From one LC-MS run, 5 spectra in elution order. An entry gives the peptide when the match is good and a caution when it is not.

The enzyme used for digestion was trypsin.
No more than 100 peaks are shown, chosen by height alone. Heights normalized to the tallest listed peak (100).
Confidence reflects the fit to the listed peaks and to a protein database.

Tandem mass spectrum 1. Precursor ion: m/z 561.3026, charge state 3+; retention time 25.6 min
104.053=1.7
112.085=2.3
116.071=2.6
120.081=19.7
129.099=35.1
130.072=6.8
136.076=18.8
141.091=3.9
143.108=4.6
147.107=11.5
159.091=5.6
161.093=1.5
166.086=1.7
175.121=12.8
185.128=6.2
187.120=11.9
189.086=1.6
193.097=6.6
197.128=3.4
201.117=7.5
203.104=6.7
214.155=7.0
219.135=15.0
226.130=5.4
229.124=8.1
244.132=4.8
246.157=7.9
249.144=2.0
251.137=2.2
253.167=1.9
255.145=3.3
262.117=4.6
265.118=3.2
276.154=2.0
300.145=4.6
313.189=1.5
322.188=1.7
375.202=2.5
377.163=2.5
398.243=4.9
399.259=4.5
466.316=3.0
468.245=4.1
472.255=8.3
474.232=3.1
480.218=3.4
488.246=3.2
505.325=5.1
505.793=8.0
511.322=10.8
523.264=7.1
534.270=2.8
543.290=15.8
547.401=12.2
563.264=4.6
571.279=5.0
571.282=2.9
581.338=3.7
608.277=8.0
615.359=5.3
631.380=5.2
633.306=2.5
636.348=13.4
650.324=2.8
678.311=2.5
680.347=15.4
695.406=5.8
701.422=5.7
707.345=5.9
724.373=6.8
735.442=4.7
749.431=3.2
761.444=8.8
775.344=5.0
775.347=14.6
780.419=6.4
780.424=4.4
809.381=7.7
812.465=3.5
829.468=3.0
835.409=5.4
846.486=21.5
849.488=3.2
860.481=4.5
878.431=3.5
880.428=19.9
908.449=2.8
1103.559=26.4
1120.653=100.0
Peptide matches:
1. LNHDQVQPILFNSR via the M+1 peak | high, 90%
Calculated mass: 1679.8744 Da | Bond coverage: 8 of 13 | Observed mass: 1680.886 Da (M+1 peak)
Fragment matches: 120.081 imm(F); 175.121 y1; 480.218 b4; 523.264 y4; 608.277 b5; 636.348 y5; 707.345 b6; 749.431 y6; 829.468 y7-NH3; 835.409 b7; 846.486 y7

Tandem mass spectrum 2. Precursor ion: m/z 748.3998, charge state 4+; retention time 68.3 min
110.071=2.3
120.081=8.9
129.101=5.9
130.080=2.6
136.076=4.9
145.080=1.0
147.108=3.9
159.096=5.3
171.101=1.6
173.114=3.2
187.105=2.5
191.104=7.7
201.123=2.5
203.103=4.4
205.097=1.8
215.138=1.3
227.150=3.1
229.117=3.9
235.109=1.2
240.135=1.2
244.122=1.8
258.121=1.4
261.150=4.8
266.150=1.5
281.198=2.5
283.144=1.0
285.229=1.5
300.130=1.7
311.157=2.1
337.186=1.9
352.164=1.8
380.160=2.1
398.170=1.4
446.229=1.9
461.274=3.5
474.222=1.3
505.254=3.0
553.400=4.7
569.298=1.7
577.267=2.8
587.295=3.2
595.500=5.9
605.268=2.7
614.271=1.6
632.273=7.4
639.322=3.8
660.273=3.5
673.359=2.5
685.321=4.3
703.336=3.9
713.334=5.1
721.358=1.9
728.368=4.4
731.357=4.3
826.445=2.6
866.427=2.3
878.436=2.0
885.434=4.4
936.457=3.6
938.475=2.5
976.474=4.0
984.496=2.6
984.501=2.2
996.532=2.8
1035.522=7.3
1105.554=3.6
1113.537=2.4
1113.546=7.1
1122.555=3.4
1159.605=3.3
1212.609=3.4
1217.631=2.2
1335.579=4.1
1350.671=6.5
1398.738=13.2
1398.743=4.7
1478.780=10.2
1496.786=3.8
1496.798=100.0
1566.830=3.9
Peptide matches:
1. LN(deam)SASIPSNVEVVIAPPAAYLDHAVSLNK | high, 85%
Calculated mass: 2989.5761 Da | Bond coverage: 12 of 28 | Observed mass: 2989.570 Da
Fragment matches: 110.071 imm(H); 129.101 y1-H2O; 136.076 imm(Y); 201.123 a2; 229.117 b2; 240.135 PAA internal; 266.150 APP internal; 337.186 APPA internal; 461.274 y4; 474.222 b5; 569.298 b6-H2O; 587.295 b6; 866.427 y8-NH3; 885.434 b9; 984.501 b10; 996.532 y9; 1113.546 b11; 1159.605 y10; 1212.609 b12; 1398.738 y13; 1478.780 b15-NH3; 1566.830 y15

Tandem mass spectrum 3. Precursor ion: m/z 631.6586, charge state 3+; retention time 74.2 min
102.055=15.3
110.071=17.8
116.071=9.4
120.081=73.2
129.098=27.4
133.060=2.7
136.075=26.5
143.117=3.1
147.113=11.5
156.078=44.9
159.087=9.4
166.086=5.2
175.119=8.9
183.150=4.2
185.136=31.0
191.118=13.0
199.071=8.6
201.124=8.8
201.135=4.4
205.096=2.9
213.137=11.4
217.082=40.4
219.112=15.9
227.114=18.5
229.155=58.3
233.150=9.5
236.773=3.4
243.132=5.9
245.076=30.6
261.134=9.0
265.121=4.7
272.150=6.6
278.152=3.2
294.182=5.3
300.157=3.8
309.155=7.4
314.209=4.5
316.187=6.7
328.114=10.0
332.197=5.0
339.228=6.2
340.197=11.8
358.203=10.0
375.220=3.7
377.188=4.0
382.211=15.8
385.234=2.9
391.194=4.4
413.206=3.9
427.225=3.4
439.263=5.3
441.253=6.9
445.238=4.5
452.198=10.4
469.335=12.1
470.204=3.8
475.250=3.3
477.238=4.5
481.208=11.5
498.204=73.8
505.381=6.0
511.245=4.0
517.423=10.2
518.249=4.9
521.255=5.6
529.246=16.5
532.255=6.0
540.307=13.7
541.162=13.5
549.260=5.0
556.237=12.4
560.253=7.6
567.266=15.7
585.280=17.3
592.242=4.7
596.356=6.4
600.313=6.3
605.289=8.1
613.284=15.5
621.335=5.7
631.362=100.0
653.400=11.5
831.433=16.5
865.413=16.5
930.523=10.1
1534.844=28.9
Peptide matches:
1. DENPDDLDKVVLTVLAH | very high, 99%
Calculated mass: 1891.9527 Da | Bond coverage: 8 of 16 | Observed mass: 1891.954 Da | Termini: one end was not made by the enzyme
Fragment matches: 102.055 imm(E); 110.071 imm(H); 156.078 y1; 217.082 a2; 227.114 y2; 245.076 b2; 314.209 VLT internal; 328.114 PDD internal; 340.197 y3; 439.263 y4; 540.307 y5; 653.400 y6; 1534.844 y14

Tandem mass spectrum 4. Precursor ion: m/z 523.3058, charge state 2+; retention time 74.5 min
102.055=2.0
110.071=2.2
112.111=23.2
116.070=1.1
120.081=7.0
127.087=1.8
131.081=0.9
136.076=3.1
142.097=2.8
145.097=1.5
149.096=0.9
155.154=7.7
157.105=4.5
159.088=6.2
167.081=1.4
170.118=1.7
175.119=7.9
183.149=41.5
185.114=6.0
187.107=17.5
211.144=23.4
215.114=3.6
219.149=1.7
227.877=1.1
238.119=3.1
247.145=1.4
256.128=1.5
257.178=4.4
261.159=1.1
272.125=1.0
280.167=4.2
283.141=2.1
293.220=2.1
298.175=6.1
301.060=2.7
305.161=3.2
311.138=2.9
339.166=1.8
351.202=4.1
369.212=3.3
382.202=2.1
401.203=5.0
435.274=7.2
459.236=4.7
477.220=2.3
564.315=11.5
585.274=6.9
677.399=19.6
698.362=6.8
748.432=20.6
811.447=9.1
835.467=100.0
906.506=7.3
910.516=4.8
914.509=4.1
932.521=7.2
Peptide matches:
1. (+26)-IASALEIFR | moderate, 70%
Observed mass: 1044.597 Da
Fragment matches: 102.055 imm(E); 112.111 a1; 120.081 imm(F); 175.119 y1; 183.149 a2; 211.144 b2; 261.159 IF internal; 280.167 b3-H2O; 298.175 b3; 305.161 y2-NH3; 351.202 b4-H2O; 369.212 b4; 401.203 SALE internal; 435.274 y3; 564.315 y4; 677.399 y5; 748.432 y6; 835.467 y7; 906.506 y8

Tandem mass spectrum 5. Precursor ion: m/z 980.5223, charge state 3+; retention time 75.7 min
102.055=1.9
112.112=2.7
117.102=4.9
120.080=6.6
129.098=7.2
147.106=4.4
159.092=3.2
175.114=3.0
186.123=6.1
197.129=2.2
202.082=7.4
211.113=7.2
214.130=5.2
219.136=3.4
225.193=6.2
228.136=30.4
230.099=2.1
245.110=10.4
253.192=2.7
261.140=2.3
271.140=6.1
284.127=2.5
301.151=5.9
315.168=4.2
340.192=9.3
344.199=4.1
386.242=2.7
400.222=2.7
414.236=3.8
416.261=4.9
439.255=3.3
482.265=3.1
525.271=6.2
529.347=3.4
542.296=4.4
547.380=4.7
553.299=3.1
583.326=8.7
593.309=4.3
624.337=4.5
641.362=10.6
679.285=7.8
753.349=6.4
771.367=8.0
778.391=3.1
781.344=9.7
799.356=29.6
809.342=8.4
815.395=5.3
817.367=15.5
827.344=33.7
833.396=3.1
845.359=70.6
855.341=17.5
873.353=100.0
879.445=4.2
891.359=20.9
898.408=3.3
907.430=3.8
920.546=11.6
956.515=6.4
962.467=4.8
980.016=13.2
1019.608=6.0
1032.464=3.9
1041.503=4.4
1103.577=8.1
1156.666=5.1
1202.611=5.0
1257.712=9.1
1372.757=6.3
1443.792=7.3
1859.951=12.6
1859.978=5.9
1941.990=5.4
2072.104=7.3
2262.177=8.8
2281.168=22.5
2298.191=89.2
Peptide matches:
1. VQISNVPELVNNSTADTHVFLMLGALR via the M+1 peak | very high, 99%
Calculated mass: 2937.5382 Da | Bond coverage: 13 of 26 | Observed mass: 2938.545 Da (M+1 peak)
Fragment matches: 102.055 imm(E); 120.080 imm(F); 228.136 b2; 301.151 SNV internal; 315.168 ISN internal; 414.236 ISNV internal; 416.261 y4; 439.255 VPEL internal; 525.271 b5-NH3; 529.347 y5; 542.296 b5; 553.299 PELVN internal; 624.337 b6-NH3; 641.362 b6; 920.546 y8; 1019.608 y9; 1156.666 y10; 1257.712 y11; 1372.757 y12; 1443.792 y13; 1859.951 y17; 1941.990 y18-NH3; 2072.104 y19; 2262.177 b21-NH3; 2281.168 y21-NH3; 2298.191 y21